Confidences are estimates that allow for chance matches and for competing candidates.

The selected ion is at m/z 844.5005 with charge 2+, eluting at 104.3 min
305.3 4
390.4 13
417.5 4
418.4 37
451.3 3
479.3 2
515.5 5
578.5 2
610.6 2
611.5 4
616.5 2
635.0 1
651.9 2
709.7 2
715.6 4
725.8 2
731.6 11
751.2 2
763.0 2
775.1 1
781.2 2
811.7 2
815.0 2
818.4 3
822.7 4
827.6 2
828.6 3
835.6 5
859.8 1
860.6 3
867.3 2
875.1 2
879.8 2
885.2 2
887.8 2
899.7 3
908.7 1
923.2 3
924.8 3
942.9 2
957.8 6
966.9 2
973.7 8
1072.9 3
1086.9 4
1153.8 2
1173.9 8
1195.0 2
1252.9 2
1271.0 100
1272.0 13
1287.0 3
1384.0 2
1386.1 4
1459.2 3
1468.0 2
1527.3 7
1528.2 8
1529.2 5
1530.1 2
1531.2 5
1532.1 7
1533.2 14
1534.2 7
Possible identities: {"[+304.2071]-LPTVLESELVQR": 0.99}
PTMs: a TMTpro tag on the N-terminus
Theoretical neutral mass: 1686.9841 Da
Bonds covered: 7 of 11
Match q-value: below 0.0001
From protein: Rho guanine nucleotide exchange factor 18 (ARHGEF18, Q6ZSZ5)
Species: Homo sapiens
Neutral mass: 1686.986 Da
Fragment ions: 1271.0 -> y11 | 418.4 -> b1 | 390.4 -> a1 | 1272.0 -> y11 13C | 731.6 -> y6 | 973.7 -> y8 | 957.8 -> b6 | 835.6 -> parent-H2O^2+ | 715.6 -> b4 | 1386.1 -> b10 | 860.6 -> y7 | 828.6 -> b5 | 1072.9 -> y9 | 1287.0 -> b9 | 616.5 -> b3

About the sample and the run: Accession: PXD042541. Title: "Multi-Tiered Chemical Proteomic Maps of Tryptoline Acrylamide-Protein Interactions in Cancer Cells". Sample from Homo sapiens. Conditions of this sample: strain: Ramos; material: cells. Digested with trypsin. MS2 fragmentation method: CID. The fragment scans are low resolution (about ±0.5 m/z).